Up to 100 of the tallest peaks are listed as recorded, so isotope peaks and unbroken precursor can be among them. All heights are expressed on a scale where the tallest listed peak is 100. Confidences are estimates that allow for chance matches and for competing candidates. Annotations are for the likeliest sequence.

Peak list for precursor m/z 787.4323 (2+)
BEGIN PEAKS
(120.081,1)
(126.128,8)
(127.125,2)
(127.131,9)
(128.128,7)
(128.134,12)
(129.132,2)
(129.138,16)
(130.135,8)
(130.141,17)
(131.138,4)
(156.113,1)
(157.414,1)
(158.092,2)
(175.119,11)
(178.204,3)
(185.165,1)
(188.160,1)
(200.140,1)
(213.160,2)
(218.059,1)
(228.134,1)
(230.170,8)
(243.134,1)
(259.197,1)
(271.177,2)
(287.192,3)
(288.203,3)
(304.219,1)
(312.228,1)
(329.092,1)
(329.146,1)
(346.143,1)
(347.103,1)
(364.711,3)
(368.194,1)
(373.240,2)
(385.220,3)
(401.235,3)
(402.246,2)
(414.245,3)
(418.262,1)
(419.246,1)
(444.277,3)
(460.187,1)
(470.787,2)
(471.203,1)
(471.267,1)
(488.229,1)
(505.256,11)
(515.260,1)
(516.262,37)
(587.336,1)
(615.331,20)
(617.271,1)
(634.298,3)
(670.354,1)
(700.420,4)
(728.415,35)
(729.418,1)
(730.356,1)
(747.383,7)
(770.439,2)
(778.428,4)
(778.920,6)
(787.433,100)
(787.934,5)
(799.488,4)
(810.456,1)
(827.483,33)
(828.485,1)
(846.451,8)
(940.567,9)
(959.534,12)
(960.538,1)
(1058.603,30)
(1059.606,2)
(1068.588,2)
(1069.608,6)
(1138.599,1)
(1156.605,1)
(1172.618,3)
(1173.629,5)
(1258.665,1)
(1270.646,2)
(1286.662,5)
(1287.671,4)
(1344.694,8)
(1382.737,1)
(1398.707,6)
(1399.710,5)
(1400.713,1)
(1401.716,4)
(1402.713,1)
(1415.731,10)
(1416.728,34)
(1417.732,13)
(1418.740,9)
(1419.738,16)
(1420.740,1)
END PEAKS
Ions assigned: 175.119 is y1 +R, 288.203 is y2 +L, 402.246 is y3 +N, 505.256 is y4 +C, 634.298 is y5 +E, 747.383 is y6 +I, 846.451 is y7 +V, 959.534 is y8 +L, 1058.603 is y9 +V, 1173.629 is y10 +D, 287.192 is b1 +[TMT6plex]-G, 401.235 is b2 +N, 516.262 is b3 +D, 615.331 is b4 +V, 728.415 is b5 +L, 827.483 is b6 +V, 940.567 is b7 +I, 1069.608 is b8 +E, 1172.618 is b9 +C, 1286.662 is b10 +N, 158.092 is y1-NH3, 271.177 is y2-NH3, 385.220 is y3-NH3, 488.229 is y4-NH3, 617.271 is y5-NH3, 730.356 is y6-NH3, 471.267 is y8-H2O^2+, 1156.605 is y10-NH3, 1270.646 is y11-NH3, 810.456 is b6-NH3, 259.197 is a1, 373.240 is a2, 587.336 is a4, 700.420 is a5, 799.488 is a6, 1258.665 is a10, 778.428 is p-H2O^2+, 778.920 is p-NH3^2+, 787.433 is p^2+, 185.165 is int(VL-CO), 200.140 is int(NL-CO), 213.160 is int(VL), 218.059 is int(CN), 228.134 is int(NL), 243.134 is int(IE), 312.228 is int(VLV), 329.092 is int(ECN-H2O), 329.146 is int(NDV), 346.143 is int(IEC), 347.103 is int(ECN), 460.187 is int(IECN), 230.170 is intact tag, 126.128 is tag reporter, 127.125 is tag reporter, 127.131 is tag reporter, 128.128 is tag reporter, 128.134 is tag reporter, 129.132 is tag reporter, 129.138 is tag reporter, 130.135 is tag reporter, 130.141 is tag reporter, 131.138 is tag reporter, 729.418 is b5 13C, 787.934 is p^2+ 13C, 828.485 is b6 13C, 960.538 is y8 13C, 1059.606 is y9 13C, 1287.671 is b10 13C
Suggested sequence: [TMT6plex]-GNDVLVIECNLR
Estimated probability: 99%
Elemental formula: C64[13C]4H117N18[15N]O21S
Mass error: +0.2 ppm
Bond coverage: 11 of 11
Protein: Carbamoyl-phosphate synthase [ammonia], mitochondrial (Cps1, Q8C196)
Location: 1248-1259
Measured neutral mass: 1572.850 Da
Residues the ladder does not order: none

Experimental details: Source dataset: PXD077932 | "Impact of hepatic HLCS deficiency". The sample under study is from Mus musculus. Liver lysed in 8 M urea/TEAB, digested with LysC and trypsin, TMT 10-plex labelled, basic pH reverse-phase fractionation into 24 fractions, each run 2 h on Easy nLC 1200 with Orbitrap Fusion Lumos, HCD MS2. Conditions of this sample: run type: fraction series; material: liver; genotype: Hlcs floxed; time: 24 h fasted; tmt mix: eGFP-injected control and iCre-injected Hlcs liver knockout; fraction: 19. Proteins were proteolysed with trypsin. Spectra from Orbitrap Fusion Lumos, fragmentation method HCD.